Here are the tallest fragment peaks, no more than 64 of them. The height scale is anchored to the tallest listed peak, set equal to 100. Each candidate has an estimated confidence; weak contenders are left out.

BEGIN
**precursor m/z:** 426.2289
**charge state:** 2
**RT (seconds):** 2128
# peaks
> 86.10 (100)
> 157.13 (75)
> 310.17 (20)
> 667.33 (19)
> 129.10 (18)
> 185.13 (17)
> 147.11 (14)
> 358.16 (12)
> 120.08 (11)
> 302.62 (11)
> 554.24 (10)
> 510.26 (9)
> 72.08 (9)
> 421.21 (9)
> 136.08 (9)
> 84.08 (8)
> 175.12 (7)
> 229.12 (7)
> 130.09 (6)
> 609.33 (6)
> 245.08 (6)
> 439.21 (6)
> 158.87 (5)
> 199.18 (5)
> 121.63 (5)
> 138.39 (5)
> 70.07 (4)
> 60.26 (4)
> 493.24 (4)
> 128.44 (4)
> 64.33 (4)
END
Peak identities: imm. L/I (86.10); a2+ (157.13); y2+ (310.17); y5+ (667.33); y1-H2O+ (129.10); b2+ (185.13); y1+ (147.11); internal-LDE (358.16); y4+ (554.24); y3-H2O+ (421.21); imm. Y (136.08); imm. K-NH3 (84.08); internal-LD (229.12); y1-NH3+ (130.09); internal-DE (245.08)
Sequence: ALLDEYK, 0.99
Modified residues: none
Elemental formula: C39H62N8O13
Mass error: -0.5 ppm
Matched intensity: 77%
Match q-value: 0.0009

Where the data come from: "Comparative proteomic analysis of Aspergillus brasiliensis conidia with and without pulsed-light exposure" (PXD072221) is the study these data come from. Species: Aspergillus brasiliensis CBS 101740. Sample conditions: strain: CBS 101740; material: conidia; treatment: untreated control; dose: 0 J/cm2. The protease used was trypsin. Data were collected on Q Exactive HF.